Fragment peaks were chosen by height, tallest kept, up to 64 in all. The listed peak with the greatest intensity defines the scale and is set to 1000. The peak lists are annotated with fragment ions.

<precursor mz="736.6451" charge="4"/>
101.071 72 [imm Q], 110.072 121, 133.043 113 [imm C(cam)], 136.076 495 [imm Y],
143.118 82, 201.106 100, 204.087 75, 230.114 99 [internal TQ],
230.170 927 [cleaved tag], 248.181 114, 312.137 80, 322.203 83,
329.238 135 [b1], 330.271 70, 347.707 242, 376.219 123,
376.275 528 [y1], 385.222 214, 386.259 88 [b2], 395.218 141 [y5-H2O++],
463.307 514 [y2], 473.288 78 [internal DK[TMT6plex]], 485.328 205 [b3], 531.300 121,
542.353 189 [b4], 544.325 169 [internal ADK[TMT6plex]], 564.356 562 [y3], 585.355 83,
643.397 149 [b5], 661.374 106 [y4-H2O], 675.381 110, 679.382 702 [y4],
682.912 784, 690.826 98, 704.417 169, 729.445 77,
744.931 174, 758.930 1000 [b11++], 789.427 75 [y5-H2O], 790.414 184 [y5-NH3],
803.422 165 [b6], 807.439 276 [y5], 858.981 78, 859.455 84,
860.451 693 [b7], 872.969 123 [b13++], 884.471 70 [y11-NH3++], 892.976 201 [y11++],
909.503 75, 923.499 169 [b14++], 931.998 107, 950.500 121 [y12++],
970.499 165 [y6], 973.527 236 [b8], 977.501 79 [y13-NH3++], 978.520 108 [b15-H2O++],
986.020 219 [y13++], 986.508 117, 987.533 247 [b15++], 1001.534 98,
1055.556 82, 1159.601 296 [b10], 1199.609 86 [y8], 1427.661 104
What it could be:
1. [TMT6plex]-VGVGTC[Carbamidomethyl]GIADK[TMT6plex]PMTQYQDTSK[TMT6plex] (0.99)
Modifications: a TMT 6/10/11-plex tag on the N-terminus, carbamidomethylation on C6, a TMT 6/10/11-plex tag on K11 and a TMT 6/10/11-plex tag on K21; Mass error: +2.1 ppm; Matched intensity: 73%; Cleavages seen: 19 of 20; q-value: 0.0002; Precursor neutral mass: 2942.551 Da; Residues the ladder does not order: P12-M13

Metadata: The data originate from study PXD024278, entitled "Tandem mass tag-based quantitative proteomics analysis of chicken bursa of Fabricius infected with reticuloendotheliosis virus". Organism of origin: Gallus gallus. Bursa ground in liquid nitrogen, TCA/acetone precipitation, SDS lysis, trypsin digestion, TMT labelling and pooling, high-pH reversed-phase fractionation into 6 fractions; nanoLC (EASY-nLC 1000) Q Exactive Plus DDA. Sample details: strain: specific-pathogen-free chicken; material: bursa of Fabricius; fraction: 5. Digestion was done with trypsin. These are HCD spectra acquired on Q Exactive Plus.